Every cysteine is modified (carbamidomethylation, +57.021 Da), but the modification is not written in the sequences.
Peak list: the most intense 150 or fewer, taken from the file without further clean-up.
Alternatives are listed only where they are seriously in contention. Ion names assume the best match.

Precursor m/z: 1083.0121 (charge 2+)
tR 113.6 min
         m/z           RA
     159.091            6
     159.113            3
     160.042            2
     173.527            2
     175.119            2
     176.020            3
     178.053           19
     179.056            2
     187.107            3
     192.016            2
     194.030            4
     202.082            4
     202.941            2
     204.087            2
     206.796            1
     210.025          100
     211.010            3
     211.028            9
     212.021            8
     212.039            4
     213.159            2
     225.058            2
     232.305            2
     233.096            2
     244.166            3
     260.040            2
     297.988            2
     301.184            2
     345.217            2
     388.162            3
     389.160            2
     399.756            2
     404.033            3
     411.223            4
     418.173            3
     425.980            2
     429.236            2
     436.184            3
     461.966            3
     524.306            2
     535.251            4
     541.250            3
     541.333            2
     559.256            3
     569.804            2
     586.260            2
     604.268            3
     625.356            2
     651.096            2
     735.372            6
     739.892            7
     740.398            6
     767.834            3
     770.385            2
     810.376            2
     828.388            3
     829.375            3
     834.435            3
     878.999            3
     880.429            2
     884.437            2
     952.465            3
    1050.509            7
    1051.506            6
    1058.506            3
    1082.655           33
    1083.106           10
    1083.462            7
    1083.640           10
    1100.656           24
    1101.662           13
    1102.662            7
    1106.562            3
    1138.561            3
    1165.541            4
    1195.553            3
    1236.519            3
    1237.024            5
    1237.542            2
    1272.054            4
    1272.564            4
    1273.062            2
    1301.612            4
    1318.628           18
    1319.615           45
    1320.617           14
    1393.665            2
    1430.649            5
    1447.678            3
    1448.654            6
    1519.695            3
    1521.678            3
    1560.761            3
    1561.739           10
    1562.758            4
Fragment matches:
436.184,y3
535.251,y4
735.372,y6
834.435,y7
1050.509,y9
1165.541,y10
1319.615,y12
1448.654,y13
1561.739,y14
233.096,b2
418.173,b4
604.268,b6
1430.649,b14
1301.612,y12-H2O
586.260,b6-H2O
828.388,b8-H2O
829.375,b8-NH3
429.236,int. SVLE
1051.506,y9 isotope
1320.617,y12 isotope
Best match: MTANSVLEPGN(deam)SEVSLVCEK [99%]
Modified residues: deamidation on N11
Formula: C89H149N23O35S2
Monoisotopic mass: 2164.0028 Da
Backbone bonds with an ion: 11 of 19
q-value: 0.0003
From protein: RNA-binding protein RO60 (RO60, P10155)
Protein positions: 288-307
Precursor neutral mass: 2164.010 Da

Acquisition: Organisms in this study: Homo sapiens and Mus musculus. Digestion of the proteins employed trypsin. Tandem mass spectra were obtained on Q Exactive.